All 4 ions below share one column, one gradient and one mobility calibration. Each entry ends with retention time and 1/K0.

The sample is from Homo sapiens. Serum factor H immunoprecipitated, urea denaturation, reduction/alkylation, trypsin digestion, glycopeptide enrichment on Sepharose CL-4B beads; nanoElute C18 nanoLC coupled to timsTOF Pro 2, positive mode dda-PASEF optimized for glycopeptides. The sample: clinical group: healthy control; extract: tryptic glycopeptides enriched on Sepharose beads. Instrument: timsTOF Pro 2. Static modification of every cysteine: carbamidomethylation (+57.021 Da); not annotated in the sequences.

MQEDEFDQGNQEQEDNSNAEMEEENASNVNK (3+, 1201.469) RT 9.6 min; 1/K0 = 1.057
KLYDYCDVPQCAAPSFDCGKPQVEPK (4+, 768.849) RT 12.4 min; 1/K0 = 0.960
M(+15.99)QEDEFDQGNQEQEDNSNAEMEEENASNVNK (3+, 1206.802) RT 9.1 min; 1/K0 = 1.052
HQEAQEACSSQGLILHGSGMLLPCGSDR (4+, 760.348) RT 14.4 min; 1/K0 = 1.016